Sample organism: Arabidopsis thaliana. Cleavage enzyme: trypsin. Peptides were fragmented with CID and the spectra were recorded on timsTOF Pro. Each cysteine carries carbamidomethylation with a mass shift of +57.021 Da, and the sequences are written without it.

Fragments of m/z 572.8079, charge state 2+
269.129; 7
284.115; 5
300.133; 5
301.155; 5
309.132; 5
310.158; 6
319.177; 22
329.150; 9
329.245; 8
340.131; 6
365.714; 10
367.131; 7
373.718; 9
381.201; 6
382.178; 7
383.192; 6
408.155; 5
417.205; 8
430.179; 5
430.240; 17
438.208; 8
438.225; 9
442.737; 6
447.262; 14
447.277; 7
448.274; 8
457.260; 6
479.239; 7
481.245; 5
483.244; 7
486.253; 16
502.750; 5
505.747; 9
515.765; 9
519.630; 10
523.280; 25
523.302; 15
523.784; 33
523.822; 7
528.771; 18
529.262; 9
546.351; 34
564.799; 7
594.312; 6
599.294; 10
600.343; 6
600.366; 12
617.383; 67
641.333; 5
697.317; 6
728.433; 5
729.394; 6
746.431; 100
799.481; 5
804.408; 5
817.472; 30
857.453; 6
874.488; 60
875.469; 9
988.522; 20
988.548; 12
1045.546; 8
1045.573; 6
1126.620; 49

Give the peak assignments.
y7	746.431
y6	617.383
y9	874.488
y5	546.351
y8	817.472
y11^2	523.280
y3	319.177
y10	988.522
y4-NH3	430.240
y10-NH3^2	486.253
y6-NH3	600.366
b7	599.294
GAEA internal	329.150
y7^2	373.718
y11	1045.546
b5-NH3	382.178
y4	447.277
b5-H2O	381.201
y7-NH3	729.394
y9-NH3	857.453
b4-H2O	310.158
GNGA internal	300.133

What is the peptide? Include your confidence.
VGNGAEAVKGSR
Confidence: 0.99

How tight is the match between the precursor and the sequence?
Theoretical m/z 572.8071; mass error +1.4 ppm.

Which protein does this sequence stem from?
Peptidyl-prolyl cis-trans isomerase FKBP16-4, chloroplastic (FKBP16-4, Q9SR70), residues 114 to 125 (other genes whose proteins hold it: 1).